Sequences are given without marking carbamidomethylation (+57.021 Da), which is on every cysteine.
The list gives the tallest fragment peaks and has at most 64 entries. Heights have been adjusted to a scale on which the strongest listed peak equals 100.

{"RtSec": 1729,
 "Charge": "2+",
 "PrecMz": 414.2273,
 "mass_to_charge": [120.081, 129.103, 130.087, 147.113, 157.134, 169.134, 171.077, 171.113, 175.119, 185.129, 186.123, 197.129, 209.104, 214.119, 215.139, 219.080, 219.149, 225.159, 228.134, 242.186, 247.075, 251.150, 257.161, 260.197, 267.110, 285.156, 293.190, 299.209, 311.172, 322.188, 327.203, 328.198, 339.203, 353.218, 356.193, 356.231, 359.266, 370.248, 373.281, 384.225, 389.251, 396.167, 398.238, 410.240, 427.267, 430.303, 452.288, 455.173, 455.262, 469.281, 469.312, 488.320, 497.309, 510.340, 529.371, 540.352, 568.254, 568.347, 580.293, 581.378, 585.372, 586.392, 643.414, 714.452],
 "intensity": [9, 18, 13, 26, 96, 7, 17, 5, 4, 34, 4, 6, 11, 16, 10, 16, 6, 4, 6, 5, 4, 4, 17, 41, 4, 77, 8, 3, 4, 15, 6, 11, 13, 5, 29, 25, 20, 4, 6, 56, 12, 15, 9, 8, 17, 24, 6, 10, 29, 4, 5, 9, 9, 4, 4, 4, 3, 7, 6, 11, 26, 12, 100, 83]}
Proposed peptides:
#1 DMAHILK [fairly confident]
Chemical formula: C36H62N10O10S | Mass error: +3.5 ppm | Intensity explained: 14% | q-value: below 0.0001 | Precursor neutral mass: 826.440 Da
Annotation:
- 260.197: y_2
- 147.113: y_1
- 129.103: y_1-H2O
- 219.080: a_2
- 130.087: y_1-NH3
- 581.378: y_5
- 455.173: b_4
- 373.281: y_3
- 242.186: y_2-H2O
- 510.340: y_4
- 247.075: b_2
- 568.254: b_5
Probable second peptide in the scan: LAGGVAVIK, charge 2, m/z 414.27; its peaks: b_2 185.129, y_3 359.266, b_5 398.238, y_4 430.303, b_6 469.281, y_5 529.371, b_7 568.347, y_6 586.392, y_7 643.414, y_8 714.452

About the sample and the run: Sample source (organism): Moorella thermoacetica ATCC 39073. Sample details: strain: ATCC 39073. The proteins had been digested by trypsin. Acquisition: HCD on Orbitrap Fusion Lumos.